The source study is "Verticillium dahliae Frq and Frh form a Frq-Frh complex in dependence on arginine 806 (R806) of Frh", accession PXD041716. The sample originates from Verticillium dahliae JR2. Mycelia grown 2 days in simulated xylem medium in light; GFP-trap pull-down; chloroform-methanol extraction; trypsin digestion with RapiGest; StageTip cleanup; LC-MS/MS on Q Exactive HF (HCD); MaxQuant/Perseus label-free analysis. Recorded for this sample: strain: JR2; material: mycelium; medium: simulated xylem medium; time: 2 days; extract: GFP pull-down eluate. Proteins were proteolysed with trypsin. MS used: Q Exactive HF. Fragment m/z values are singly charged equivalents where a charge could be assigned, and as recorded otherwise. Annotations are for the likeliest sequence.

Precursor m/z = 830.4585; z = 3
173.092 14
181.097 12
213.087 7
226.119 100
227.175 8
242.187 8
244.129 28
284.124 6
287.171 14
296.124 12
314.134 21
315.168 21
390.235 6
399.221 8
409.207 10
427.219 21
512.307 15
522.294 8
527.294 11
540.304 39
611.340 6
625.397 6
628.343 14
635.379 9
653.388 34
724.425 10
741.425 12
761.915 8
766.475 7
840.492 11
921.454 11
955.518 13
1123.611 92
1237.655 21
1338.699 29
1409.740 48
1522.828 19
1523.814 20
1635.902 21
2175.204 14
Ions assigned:
mz,ion
390.235,y4
527.294,y5 +H
628.343,y6 +T
741.425,y7 +L
840.492,y8 +V
955.518,y9 +D
1123.611,y11 +PA
1237.655,y12 +N
1338.699,y13 +T
1409.740,y14 +A
1522.828,y15 +I
761.915,y15++
1635.902,y16 +I
2175.204,y21
173.092,b2 +AT
244.129,b3 +A
315.168,b4 +A
226.119,b3-H2O
287.171,a4
213.087,int PD
227.175,int IL
284.124,int APD
296.124,int PDT-H2O
314.134,int PDT
399.221,int ADVL
427.219,int PDTI
540.304,int PDTIL
653.388,int PDTILI
Best match: ATAAPDTILIIATNPADVLTHAATK
Reliability: 99%
Modifications: none
Share of listed intensity explained: 84%
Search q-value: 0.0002
Neutral mass: 2488.354 Da
Cleavage: one end was not made by the enzyme
Residues whose order the peaks leave open: A1-T2, P5-L9, P15-A16, A22-K25